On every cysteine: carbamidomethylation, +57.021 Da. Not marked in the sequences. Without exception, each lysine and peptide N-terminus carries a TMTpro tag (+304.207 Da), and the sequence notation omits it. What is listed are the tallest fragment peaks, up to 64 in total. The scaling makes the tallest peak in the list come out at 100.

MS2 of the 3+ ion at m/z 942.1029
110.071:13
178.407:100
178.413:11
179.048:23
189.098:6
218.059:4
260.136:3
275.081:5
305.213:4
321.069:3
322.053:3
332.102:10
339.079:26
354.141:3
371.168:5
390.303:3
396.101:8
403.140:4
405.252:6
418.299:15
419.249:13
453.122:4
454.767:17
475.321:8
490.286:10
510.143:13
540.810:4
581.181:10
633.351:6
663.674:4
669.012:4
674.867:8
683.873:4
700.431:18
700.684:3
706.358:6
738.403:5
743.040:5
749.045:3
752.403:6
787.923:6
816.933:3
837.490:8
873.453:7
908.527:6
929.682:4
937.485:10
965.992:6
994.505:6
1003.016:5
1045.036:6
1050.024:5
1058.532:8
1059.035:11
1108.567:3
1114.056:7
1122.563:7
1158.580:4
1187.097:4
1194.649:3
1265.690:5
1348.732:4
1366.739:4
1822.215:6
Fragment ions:
| m/z | ion |
|---|---|
| 179.048 | y1 |
| 339.079 | y2 |
| 396.101 | y3 |
| 453.122 | y4 |
| 510.143 | y5 |
| 581.181 | y6 |
| 418.299 | b1 |
| 475.321 | b2 |
| 700.431 | b4 |
| 837.490 | b5 |
| 419.249 | b5^2 |
| 908.527 | b6 |
| 454.767 | b6^2 |
| 490.286 | b7^2 |
| 540.810 | b8^2 |
| 1194.649 | b9 |
| 1265.690 | b10 |
| 633.351 | b10^2 |
| 1366.739 | b11 |
| 683.873 | b11^2 |
| 752.403 | b12^2 |
| 787.923 | b13^2 |
| 873.453 | b15^2 |
| 937.485 | b16^2 |
| 965.992 | b17^2 |
| 994.505 | b18^2 |
| 1058.532 | b19^2 |
| 1122.563 | b20^2 |
| 321.069 | y2-H2O |
| 1348.732 | b11-H2O |
| 674.867 | b11-H2O^2 |
| 1050.024 | b19-NH3^2 |
| 1114.056 | b20-NH3^2 |
| 390.303 | a1 |
| 218.059 | GC internal |
| 275.081 | GGC internal |
| 332.102 | GGGC internal |
| 371.168 | AGNQ internal |
| 110.071 | Imm-H |
| 305.213 | tag ion |
| 1059.035 | b19^2 13C |
Suggested sequence: IGPQHAATNATHAGNQGGQQAGGGCC
Confidence: 99%
Precursor mass error: +0.7 ppm
Matched intensity: 63%
Residues whose order the peaks leave open: P3-Q4, G14-N15

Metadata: Organism(s): Homo sapiens. Sample conditions: strain: HCT116; material: cell lysate; extract: soluble fraction after 48-58 °C heat gradient; multiplexed treatments: water control, O-acetyl-ADP-ribose, ADP-ribose, nicotinamide, NAD, AMP (1 mM each). Proteins were subjected to digestion with trypsin. Acquired on Orbitrap Fusion Lumos with HCD.